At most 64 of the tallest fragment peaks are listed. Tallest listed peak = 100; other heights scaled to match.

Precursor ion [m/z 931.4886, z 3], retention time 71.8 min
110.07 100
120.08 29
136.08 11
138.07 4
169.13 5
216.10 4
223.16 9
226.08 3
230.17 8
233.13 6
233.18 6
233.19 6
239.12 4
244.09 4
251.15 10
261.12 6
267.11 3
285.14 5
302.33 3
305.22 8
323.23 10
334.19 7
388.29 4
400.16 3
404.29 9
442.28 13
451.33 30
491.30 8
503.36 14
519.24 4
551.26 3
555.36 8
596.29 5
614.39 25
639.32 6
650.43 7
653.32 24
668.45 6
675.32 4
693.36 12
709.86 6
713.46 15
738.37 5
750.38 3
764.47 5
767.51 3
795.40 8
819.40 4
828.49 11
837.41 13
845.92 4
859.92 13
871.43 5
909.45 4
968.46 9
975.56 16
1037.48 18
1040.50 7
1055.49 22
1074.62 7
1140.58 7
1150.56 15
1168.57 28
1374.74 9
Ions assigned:
m/z 451.33: y1 +K[TMTpro]
m/z 614.39: y2 +Y
m/z 713.46: y3 +V
m/z 828.49: y4 +D
m/z 975.56: y5 +F
m/z 1074.62: y6 +V
m/z 1374.74: y9 +GNE
m/z 491.30: b1 +[TMTpro]-W
m/z 693.36: b3 +SD
m/z 750.38: b4 +G
m/z 837.41: b5 +S
m/z 968.46: b6 +M
m/z 1055.49: b7 +S
m/z 1168.57: b8 +L
m/z 653.32: b9++ +H
m/z 709.86: b10++ +L
m/z 738.37: b11++ +G
m/z 795.40: b12++ +N
m/z 859.92: b13++ +E
m/z 909.45: b14++ +V
m/z 1040.50: b16++ +FD
m/z 819.40: b5-H2O
m/z 1037.48: b7-H2O
m/z 1150.56: b8-H2O
m/z 1140.58: a8
m/z 216.10: internal NE-CO
m/z 223.16: internal LH-CO
m/z 226.08: internal NE-H2O
m/z 244.09: internal NE
m/z 251.15: internal LH
m/z 110.07: Imm-H
m/z 120.08: Imm-F
m/z 136.08: Imm-Y
m/z 305.22: cleaved tag
Leading candidate: [TMTpro]-WSDGSMSLHLGNEVFDVYK[TMTpro]
Conf.: 99%
Modifications: a TMTpro tag on the N-terminus and a TMTpro tag on K19; Molecular formula: C114[13C]14H192N26[15N]4O37S; Precursor error: +10.9 ppm; Intensity explained: 74%; Backbone bonds with an ion: 17 of 18; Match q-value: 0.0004; Measured neutral mass: 2791.444 Da; Order not shown by the fragments: S2-D3

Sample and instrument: Taxon: Mus musculus. The sample: material: whole brain. enzyme=trypsin. MS instrument: Q Exactive HF-X | fragmentation: HCD.